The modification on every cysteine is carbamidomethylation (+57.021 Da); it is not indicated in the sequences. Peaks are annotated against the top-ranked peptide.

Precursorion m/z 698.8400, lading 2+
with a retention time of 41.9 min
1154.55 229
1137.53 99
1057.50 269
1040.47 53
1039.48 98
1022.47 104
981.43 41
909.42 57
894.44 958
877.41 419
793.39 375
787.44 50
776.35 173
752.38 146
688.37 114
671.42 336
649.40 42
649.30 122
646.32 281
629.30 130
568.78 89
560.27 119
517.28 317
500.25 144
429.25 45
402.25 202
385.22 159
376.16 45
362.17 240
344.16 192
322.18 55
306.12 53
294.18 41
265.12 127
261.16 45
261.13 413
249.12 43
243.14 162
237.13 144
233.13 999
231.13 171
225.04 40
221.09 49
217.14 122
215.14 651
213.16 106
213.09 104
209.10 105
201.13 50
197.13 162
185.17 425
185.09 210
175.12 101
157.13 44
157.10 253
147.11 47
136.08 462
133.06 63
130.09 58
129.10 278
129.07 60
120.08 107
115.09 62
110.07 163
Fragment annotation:
133.06 y1
402.25 y3
517.28 y4
646.32 y5
793.39 y6
894.44 y7
1057.50 y8
1154.55 y9
243.14 b2
385.22 y3-17
500.25 y4-17
629.30 y5-17
776.35 y6-17
877.41 y7-17
1039.48 y8-18
1040.47 y8-17
1137.53 y9-17
568.78 y9-18^2
215.14 a2
233.13 internal PY-28
237.13 internal YT-28
249.12 internal TF
261.13 internal PY
265.12 internal YT
344.16 internal PYT-18
362.17 internal PYT
120.08 F immonium
136.08 Y immonium
Assignment: EIPYTFEDRIN (0.90)
Modified residues: none | Bond coverage: 8 of 10

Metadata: The sample was taken from Homo sapiens. Frag. method: HCD.